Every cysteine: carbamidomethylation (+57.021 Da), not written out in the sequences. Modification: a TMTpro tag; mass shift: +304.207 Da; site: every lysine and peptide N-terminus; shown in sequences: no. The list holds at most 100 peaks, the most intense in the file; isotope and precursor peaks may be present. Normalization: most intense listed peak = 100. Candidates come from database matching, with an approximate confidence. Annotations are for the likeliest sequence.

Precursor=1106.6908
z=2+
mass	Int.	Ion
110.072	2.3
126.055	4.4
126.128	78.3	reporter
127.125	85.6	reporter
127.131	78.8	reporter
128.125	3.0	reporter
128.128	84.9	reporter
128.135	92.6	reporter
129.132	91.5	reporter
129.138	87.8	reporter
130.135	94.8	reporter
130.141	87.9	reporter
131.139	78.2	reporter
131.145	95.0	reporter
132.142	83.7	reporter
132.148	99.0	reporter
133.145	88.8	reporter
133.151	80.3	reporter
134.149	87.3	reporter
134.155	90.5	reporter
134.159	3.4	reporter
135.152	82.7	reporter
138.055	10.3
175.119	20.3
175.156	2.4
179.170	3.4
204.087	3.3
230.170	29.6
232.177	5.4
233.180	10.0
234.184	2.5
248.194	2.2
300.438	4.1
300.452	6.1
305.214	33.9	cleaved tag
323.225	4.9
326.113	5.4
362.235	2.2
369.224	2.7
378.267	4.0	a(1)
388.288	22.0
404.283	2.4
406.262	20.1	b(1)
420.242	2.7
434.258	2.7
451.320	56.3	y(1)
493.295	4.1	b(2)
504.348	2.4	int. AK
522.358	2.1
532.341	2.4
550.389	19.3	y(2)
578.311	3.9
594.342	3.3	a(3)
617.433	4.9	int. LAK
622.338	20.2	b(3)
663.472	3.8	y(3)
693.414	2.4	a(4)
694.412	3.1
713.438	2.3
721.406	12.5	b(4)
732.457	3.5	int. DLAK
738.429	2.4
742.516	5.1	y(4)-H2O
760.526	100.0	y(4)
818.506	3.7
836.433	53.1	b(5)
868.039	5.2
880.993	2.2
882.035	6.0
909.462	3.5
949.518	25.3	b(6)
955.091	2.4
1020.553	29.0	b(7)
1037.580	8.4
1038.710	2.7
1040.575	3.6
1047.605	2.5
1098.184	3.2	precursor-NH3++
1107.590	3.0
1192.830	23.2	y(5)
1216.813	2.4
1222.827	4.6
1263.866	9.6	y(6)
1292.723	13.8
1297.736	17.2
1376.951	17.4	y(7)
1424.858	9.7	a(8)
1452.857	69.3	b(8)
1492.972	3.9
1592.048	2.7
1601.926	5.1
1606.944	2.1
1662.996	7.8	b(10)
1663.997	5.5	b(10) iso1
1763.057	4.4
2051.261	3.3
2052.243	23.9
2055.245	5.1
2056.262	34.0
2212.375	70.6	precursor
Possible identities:
1. TSEVDLAKPLVK (0.99)
Mods: only the fixed ones | Precursor mass error: +0.5 ppm | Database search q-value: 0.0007 | Taxon: Homo sapiens | Neutral mass: 2211.367 Da

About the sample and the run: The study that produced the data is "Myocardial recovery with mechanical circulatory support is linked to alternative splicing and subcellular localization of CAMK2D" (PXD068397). Species: Homo sapiens. Digestion of the proteins employed trypsin. MS used: Q Exactive HF-X. Fragment peaks have been charge-reduced to 1+ wherever their charge could be determined.